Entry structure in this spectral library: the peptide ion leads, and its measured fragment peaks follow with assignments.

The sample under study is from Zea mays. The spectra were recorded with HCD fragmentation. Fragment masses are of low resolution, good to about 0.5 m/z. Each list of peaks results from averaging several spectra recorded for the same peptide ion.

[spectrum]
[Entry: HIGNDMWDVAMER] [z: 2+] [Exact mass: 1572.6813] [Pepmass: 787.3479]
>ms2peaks
1437.7 [14%] y12 M+1
1436.7 [20%] y12
1324.6 [52%] y11 M+1
1323.6 [100%] y11
1306.6 [5%] y11-NH3
1267.6 [3%] y10 M+1
1266.6 [8%] y10
1153.5 [3%] y9 M+1
1152.5 [7%] y9
1139.6 [3%] b10
1038.5 [9%] y8 M+1
1037.5 [22%] y8
969.5 [7%] b8
907.5 [4%] y7 M+1
906.5 [13%] y7
778.7 [7%]
769.9 [4%]
721.5 [3%] y6 M+1
720.5 [9%] y6
668.5 [4%] b6
606.4 [6%] y5 M+1
605.4 [36%] y5
537.3 [7%] b5
520.4 [3%] b5-NH3
506.3 [8%] y4
435.3 [4%] y3
418.2 [4%] y3-NH3
400.2 [3%]
290.2 [8%] b3-H2O
287.2 [4%] y2-NH3
252.2 [4%]
251.2 [45%] b2
224.2 [8%]
223.2 [89%] a2
206.2 [4%]
178.2 [17%]
175.1 [12%] y1
159.1 [3%] immonium W
138.2 [4%]
129.3 [3%]
Conf.: high

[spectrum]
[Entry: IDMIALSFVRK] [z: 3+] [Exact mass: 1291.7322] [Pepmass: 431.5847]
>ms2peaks
934.7 [9%] y8 M+1
933.7 [21%] y8
821.6 [44%] y7 M+1
820.6 [100%] y7
805.6 [8%]
750.4 [21%] y6 M+1
749.5 [58%] y6
693.5 [8%]
692.5 [33%]
637.4 [32%] y5 M+1
636.4 [92%] y5
621.4 [20%]
550.4 [9%] y4 M+1
549.4 [25%] y4
509.4 [9%]
508.4 [25%]
490.4 [13%]
402.3 [14%] y3
401.5 [8%]
371.9 [11%]
369.8 [8%]
360.2 [32%] b3
354.0 [15%]
334.0 [10%]
316.3 [8%]
303.3 [9%] y2
286.2 [9%] y2-NH3
247.1 [60%]
245.2 [12%]
235.1 [8%]
229.1 [23%] b2
219.1 [59%]
217.1 [52%]
202.2 [9%]
201.1 [16%] a2
185.2 [15%]
183.1 [18%]
172.1 [19%]
171.1 [33%]
157.1 [23%]
Conf.: high